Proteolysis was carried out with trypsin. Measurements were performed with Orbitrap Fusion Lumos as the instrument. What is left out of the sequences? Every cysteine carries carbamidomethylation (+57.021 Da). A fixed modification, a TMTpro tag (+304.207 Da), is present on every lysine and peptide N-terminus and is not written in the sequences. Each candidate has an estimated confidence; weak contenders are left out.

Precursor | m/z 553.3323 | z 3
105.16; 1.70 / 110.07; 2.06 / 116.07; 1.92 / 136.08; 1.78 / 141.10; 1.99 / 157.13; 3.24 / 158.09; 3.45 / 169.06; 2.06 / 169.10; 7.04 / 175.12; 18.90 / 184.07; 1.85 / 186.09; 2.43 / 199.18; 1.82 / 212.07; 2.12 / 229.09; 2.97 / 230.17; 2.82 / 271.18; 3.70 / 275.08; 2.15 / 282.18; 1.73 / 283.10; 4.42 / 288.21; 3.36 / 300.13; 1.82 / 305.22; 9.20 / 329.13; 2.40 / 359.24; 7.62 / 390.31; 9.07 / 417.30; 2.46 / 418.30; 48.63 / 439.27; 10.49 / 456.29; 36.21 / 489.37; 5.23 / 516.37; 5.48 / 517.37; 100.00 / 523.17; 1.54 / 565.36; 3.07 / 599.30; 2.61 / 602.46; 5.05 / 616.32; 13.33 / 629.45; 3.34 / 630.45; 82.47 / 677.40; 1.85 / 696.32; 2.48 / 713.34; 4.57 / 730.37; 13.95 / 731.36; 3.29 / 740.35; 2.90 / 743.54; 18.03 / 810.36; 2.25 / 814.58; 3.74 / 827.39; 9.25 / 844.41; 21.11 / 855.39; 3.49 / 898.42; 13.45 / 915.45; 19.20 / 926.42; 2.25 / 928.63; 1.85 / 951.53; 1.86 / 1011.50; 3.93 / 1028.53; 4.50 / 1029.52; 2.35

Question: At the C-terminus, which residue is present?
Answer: R, arginine.

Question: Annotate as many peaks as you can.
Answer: 141.10 [int PA-CO]; 158.09 [y1-NH3]; 169.10 [int PA]; 175.12 [y1]; 186.09 [int AN]; 229.09 [int NN]; 271.18 [y2-NH3]; 275.08 [int NC]; 282.18 [int PAL]; 288.21 [y2]; 300.13 [int ANN]; 305.22 [cleaved tag]; 329.13 [int CPA]; 359.24 [y3]; 390.31 [a1]; 418.30 [b1]; 439.27 [y4-NH3]; 456.29 [y4]; 489.37 [a2]; 517.37 [b2]; 599.30 [y5-NH3]; 602.46 [a3]; 616.32 [y5]; 630.45 [b3]; 713.34 [y6-NH3]; 730.37 [y6]; 743.54 [b4]; 814.58 [b5]; 827.39 [y7-NH3]; 844.41 [y7]; 898.42 [y8-NH3]; 915.45 [y8]; 928.63 [b6]; 1011.50 [y9-NH3]; 1028.53 [y9]

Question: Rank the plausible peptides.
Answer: LVILANNCPALR, 0.99

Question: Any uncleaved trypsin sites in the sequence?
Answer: No site was missed.

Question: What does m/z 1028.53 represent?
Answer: m/z 1028.53: y9, the last 9 residues (LANNCPALR), charge 1+.

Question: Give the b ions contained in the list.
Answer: b1, b2, b3, b4, b5 and b6.

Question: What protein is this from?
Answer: Large ribosomal subunit protein eL30 (Rpl30, P62889), residues 45 to 56.